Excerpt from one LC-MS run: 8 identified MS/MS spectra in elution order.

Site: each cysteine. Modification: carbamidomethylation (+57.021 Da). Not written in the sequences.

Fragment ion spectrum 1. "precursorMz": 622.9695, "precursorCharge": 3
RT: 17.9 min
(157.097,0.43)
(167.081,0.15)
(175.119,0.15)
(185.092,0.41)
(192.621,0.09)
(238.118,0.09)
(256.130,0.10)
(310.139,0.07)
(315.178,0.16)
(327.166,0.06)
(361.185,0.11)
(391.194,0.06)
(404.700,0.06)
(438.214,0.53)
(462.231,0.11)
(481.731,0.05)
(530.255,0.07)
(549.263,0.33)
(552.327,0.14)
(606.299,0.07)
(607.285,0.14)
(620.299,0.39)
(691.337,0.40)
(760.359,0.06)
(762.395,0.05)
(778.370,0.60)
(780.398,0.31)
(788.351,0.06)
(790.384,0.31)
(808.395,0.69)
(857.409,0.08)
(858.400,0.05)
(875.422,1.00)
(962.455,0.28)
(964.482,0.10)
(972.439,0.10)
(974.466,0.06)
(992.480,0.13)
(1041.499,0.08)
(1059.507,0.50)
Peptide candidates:
- RASPPDPSPSPSAASASER 99%
Neutral mass: 1865.887 Da
Ions assigned: y9 at 875.422 | b8 at 808.395 | y8 at 778.370 | y9++ at 438.214 | y11 at 1059.507 | internal SP-CO at 157.097 | internal SP at 185.092 | y7 at 691.337 | y6 at 620.299 | y5 at 549.263 | a8 at 780.398 | b8-H2O at 790.384 | y10 at 962.455 | b3 at 315.178 | y1 at 175.119 | internal SP-H2O at 167.081 | b6-NH3 at 607.285 | b10 at 992.480 | b7++ at 361.185 | y4 at 462.231 | a10 at 964.482 | internal ASP at 256.130 | internal ASP-H2O at 238.118 | y9-H2O at 857.409 | y11-H2O at 1041.499 | b6-H2O at 606.299 | internal PPD at 310.139 | y11++ at 530.255 | b10-H2O at 974.466 | y3 at 391.194 | b8++ at 404.700 | internal PSAA at 327.166 | y8-H2O at 760.359 | y9-NH3 at 858.400 | y10++ at 481.731

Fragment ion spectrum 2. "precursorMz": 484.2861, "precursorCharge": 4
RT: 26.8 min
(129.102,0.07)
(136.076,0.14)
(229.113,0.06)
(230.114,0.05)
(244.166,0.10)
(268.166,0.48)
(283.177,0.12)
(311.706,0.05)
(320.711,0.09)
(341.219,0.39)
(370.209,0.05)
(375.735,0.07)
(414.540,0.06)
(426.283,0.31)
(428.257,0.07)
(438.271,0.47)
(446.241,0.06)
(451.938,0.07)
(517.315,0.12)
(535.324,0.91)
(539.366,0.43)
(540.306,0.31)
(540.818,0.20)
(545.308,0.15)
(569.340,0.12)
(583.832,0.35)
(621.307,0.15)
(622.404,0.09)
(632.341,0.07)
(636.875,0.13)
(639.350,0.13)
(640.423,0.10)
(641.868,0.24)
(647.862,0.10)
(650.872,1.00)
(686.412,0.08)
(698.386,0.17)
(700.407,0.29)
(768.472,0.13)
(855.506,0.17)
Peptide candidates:
- ARVVITQSPGKYVPPPPK 99%
Neutral mass: 1933.115 Da
Ions assigned: b12++ at 650.872 | y5 at 535.324 | y5++ at 268.166 | y4 at 438.271 | b5 at 539.366 | y3 at 341.219 | y11++ at 583.832 | b4 at 426.283 | b13++ at 700.407 | b12-H2O++ at 641.868 | b8 at 855.506 | y13++ at 698.386 | internal PGKYV at 545.308 | imm(Y) at 136.076 | y12-NH3++ at 639.350 | b7 at 768.472 | internal PGK at 283.177 | b11++ at 569.340 | y12++ at 647.862 | y2 at 244.166 | b6++ at 320.711 | b6-H2O at 622.404 | b8++ at 428.257 | b7-H2O++ at 375.735 | y1-H2O at 129.102 | internal PGKY at 446.241 | internal SPGK at 370.209 | b6-H2O++ at 311.706 | internal TQ at 230.114

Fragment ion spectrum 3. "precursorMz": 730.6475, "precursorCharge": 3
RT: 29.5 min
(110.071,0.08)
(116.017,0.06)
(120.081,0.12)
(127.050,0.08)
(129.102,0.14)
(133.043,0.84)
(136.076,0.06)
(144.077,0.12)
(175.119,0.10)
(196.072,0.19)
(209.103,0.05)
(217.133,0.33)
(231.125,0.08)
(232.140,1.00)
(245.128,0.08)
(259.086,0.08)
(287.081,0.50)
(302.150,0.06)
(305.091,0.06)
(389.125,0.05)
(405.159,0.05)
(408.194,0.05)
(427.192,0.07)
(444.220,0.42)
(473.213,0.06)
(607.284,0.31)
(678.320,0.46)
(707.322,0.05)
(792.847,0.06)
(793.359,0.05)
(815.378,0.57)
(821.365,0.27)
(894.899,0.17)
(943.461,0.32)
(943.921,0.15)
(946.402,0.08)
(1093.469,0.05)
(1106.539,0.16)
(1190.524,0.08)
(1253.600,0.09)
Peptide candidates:
- GSCPFGGNCFYKHAYPDGR 99%
Neutral mass: 2188.921 Da
Ions assigned: y2 at 232.140 | imm(C(cam)) at 133.043 | y7 at 815.378 | b3-H2O at 287.081 | y6 at 678.320 | y4 at 444.220 | internal PF-CO at 217.133 | y5 at 607.284 | y14++ at 821.365 | y15++ at 894.899 | y9 at 1106.539 | imm(F) at 120.081 | y1 at 175.119 | y10 at 1253.600 | imm(H) at 110.071 | internal PF at 245.128 | b2-H2O at 127.050 | y4-NH3 at 427.192 | y13++ at 792.847 | internal PFG at 302.150 | b3 at 305.091 | imm(Y) at 136.076 | internal PFGGN at 473.213 | internal CPF at 405.159 | y7++ at 408.194 | internal HA at 209.103 | y11++ at 707.322 | internal GGNC at 389.125

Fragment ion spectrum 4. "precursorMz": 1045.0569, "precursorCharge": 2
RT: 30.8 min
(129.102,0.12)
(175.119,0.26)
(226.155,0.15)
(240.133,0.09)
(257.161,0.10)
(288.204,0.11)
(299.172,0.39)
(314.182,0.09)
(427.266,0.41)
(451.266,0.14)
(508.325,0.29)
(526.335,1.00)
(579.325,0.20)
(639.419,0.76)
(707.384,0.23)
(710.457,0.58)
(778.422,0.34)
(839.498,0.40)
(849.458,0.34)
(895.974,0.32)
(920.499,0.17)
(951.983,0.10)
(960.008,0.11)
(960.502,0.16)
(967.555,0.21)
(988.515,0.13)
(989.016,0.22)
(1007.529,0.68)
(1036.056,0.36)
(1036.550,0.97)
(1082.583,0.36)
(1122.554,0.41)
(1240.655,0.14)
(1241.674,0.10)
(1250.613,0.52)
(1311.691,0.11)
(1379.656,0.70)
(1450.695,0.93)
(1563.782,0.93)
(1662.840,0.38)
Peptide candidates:
- IGQKVLAEQDSAAAQQYIR 99%
Neutral mass: 2088.099 Da
Ions assigned: b5 at 526.335 | prec-NH3++ at 1036.550 | y14 at 1563.782 | y13 at 1450.695 | b6 at 639.419 | y12 at 1379.656 | y9 at 1007.529 | b7 at 710.457 | y11 at 1250.613 | y10 at 1122.554 | b4 at 427.266 | b8 at 839.498 | b3 at 299.172 | y15 at 1662.840 | prec-H2O++ at 1036.056 | b10 at 1082.583 | y6 at 778.422 | y7 at 849.458 | y16++ at 895.974 | b5-H2O at 508.325 | y1 at 175.119 | y5 at 707.384 | y18++ isotope at 989.016 | b9 at 967.555 | y4 at 579.325 | y8 at 920.499 | y17++ isotope at 960.502 | y3 at 451.266 | b12 at 1240.655 | y18++ at 988.515 | y17++ at 960.008 | b13 at 1311.691 | y2 at 288.204 | internal QK at 257.161 | internal GQK at 314.182

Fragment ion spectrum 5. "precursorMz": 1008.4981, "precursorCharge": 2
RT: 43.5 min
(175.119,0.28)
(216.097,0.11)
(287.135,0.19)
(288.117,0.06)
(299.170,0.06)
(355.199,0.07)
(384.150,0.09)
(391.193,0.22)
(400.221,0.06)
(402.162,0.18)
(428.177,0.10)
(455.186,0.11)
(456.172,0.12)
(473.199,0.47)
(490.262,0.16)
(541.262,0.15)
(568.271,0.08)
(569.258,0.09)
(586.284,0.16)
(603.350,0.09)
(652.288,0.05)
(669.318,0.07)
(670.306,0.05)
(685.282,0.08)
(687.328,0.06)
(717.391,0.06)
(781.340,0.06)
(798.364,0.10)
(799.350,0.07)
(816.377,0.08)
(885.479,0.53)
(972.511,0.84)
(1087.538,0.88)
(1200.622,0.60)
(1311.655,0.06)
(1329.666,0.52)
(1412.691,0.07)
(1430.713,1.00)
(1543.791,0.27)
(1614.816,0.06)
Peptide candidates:
- ADTNALTEIDSPANLVTDR 99%
Neutral mass: 2014.982 Da
Ions assigned: y13 at 1430.713 | y10 at 1087.538 | y9 at 972.511 | y11 at 1200.622 | y8 at 885.479 | y12 at 1329.666 | b5 at 473.199 | y1 at 175.119 | y14 at 1543.791 | y3 at 391.193 | internal TNA at 287.135 | b4 at 402.162 | y4 at 490.262 | b6 at 586.284 | b5-NH3 at 456.172 | b5-H2O at 455.186 | internal TN at 216.097 | b8-H2O at 798.364 | b6-NH3 at 569.258 | b4-H2O at 384.150 | y5 at 603.350 | b8 at 816.377 | b6-H2O at 568.271 | b8-NH3 at 799.350 | b7-H2O at 669.318 | y13-H2O at 1412.691 | y6 at 717.391 | b3 at 288.117 | y12-H2O at 1311.655 | b7 at 687.328 | internal TNAL at 400.221 | internal NAL at 299.170 | b7-NH3 at 670.306

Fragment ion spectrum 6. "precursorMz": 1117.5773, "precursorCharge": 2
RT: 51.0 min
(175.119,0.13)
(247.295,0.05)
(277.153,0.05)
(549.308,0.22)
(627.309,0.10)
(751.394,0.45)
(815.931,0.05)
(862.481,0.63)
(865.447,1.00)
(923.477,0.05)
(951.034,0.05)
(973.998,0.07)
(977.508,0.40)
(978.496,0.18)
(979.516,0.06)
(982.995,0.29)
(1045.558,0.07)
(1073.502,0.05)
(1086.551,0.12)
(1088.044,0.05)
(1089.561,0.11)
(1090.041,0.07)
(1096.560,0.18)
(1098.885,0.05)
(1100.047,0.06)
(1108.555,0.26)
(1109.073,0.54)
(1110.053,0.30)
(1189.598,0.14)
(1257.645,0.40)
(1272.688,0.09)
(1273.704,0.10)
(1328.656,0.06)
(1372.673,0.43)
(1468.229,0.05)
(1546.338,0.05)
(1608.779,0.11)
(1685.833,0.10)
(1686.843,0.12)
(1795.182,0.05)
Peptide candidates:
- YLIDVEGVRPDDAIELFNR 90%
Neutral mass: 2233.140 Da
Ions assigned: y15++ at 865.447 | y7 at 862.481 | prec-NH3++ at 1109.073 | y13++ at 751.394 | b12 at 1372.673 | y8 at 977.508 | b11 at 1257.645 | prec-H2O++ at 1108.555 | y4 at 549.308 | y10 at 1189.598 | y1 at 175.119 | b15 isotope at 1686.843 | b15 at 1685.833 | b9 at 1045.558 | y17++ at 979.516 | y11-NH3 at 1328.656 | b2 at 277.153

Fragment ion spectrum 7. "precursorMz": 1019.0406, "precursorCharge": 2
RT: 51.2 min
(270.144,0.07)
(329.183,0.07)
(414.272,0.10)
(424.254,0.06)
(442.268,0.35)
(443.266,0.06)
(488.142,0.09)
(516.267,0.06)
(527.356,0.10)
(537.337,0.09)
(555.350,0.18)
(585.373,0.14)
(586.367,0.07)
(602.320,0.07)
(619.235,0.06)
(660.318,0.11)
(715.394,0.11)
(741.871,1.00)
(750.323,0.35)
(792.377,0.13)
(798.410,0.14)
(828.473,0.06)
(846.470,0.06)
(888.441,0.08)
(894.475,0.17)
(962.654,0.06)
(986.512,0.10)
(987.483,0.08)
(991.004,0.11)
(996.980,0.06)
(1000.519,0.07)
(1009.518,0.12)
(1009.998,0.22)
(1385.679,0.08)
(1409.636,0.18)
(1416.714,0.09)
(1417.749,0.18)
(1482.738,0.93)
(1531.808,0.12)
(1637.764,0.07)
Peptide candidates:
- ALSGLLPPDTAILDFSHNR 90%
Neutral mass: 2036.067 Da
Ions assigned: y13++ at 741.871 | y13 at 1482.738 | b5 at 442.268 | b6 at 555.350 | y14++ at 798.410 | y5 at 660.318 | a5 at 414.272 | a6 at 527.356 | b6-H2O at 537.337 | y7 at 888.441 | y12 at 1385.679 | b4 at 329.183 | b9-H2O at 846.470 | b5-H2O at 424.254

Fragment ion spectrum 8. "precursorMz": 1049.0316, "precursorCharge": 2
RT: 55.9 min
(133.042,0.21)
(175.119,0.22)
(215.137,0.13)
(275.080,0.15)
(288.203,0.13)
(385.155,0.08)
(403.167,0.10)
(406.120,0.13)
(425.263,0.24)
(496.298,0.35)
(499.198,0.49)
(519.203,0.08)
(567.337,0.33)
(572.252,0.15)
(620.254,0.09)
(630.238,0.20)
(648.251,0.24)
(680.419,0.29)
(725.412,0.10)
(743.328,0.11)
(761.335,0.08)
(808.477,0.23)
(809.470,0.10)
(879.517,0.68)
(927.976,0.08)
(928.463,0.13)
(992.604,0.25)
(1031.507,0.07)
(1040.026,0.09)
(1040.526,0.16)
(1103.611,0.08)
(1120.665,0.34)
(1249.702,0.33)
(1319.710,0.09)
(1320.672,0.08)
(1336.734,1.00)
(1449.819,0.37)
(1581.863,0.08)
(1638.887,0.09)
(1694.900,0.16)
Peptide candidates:
- ELCGGMISEQIAQLAAHLR 99%
Neutral mass: 2096.049 Da
Ions assigned: y12 at 1336.734 | y8 at 879.517 | b5-H2O at 499.198 | y13 at 1449.819 | y4 at 496.298 | y10 at 1120.665 | y11 at 1249.702 | y5 at 567.337 | y6 at 680.419 | y9 at 992.604 | y3 at 425.263 | b6 at 648.251 | y7 at 808.477 | y1 at 175.119 | imm(C(cam)) at 133.042 | b6-H2O at 630.238 | prec-NH3++ at 1040.526 | y16 at 1694.900 | internal CGG at 275.080 | internal CGGM at 406.120 | a2 at 215.137 | y2 at 288.203 | b7-H2O at 743.328 | y13++ at 725.412 | b3 at 403.167 | a6 at 620.254 | y12-NH3 at 1319.710 | prec-H2O++ at 1040.026 | b7 at 761.335 | y17++ at 927.976 | b3-H2O at 385.155

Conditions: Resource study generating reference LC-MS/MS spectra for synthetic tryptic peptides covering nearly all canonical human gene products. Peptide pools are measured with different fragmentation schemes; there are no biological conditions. Sample details: run type: standard. The peptide ions were fragmented by HCD. No biological sample was used; the peptides were synthesised.